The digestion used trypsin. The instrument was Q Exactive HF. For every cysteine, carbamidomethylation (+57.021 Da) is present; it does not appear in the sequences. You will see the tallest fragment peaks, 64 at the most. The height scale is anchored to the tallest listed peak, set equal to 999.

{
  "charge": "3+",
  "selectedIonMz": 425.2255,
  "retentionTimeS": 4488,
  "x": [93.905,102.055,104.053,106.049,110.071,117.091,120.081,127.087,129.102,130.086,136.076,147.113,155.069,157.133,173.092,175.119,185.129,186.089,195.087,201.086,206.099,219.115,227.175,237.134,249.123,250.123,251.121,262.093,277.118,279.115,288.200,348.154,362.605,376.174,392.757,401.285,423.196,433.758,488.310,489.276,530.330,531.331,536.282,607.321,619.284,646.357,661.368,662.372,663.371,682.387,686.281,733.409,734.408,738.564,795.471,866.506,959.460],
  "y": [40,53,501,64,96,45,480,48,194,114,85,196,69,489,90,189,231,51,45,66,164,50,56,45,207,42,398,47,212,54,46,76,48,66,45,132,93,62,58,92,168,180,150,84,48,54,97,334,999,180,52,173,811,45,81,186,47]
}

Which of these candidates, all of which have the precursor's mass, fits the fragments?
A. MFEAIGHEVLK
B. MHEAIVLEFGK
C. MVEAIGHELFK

MFEAIGHEVLK, candidate A.

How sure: 99%
Peak labels: 147.113 -> y(1), 488.310 -> y(4), 682.387 -> y(6), 795.471 -> y(7), 866.506 -> y(8), 433.758 -> y(8)^2, 279.115 -> b(2), 129.102 -> y(1)-H2O, 130.086 -> y(1)-NH3, 489.276 -> y(9)-H2O^2, 251.121 -> a(2), 348.154 -> int. FEA, 423.196 -> int. GHEV, 102.055 -> E immonium, 104.053 -> M immonium, 110.071 -> H immonium, 120.081 -> F immonium